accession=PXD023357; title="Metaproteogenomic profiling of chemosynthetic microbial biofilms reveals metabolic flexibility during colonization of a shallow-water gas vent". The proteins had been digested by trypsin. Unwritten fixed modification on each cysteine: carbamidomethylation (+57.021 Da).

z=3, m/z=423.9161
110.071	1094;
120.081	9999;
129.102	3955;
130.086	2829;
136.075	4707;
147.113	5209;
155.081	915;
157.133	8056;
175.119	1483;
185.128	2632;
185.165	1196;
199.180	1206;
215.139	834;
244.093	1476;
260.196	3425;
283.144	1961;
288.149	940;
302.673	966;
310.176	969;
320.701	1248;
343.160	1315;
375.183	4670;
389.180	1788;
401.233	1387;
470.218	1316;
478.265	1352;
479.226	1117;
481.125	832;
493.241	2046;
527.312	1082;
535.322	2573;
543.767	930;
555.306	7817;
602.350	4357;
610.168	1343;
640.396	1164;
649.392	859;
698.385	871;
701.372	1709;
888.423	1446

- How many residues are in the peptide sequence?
  It has 12 residues.

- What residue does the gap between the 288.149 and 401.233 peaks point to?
  gap=113.084; residue=leucine or isoleucine (L/I); residue mass=113.084

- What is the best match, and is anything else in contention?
  MRIPGLGGEVLK 99%

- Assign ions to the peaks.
  129.10 -> y1-H2O; 130.09 -> y1-NH3; 147.11 -> y1; 244.09 -> GGE internal; 260.20 -> y2; 288.15 -> b2; 343.16 -> GGEV internal; 401.23 -> b3; 527.31 -> a5; 555.31 -> b5; 602.35 -> y6

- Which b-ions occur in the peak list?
  b2, b3 and b5.

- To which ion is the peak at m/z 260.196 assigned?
  m/z: 260.196 | Ion: y2 | Description: the last 2 residues (LK), charge 1+

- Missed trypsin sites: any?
  Count: 1. Location: after R2.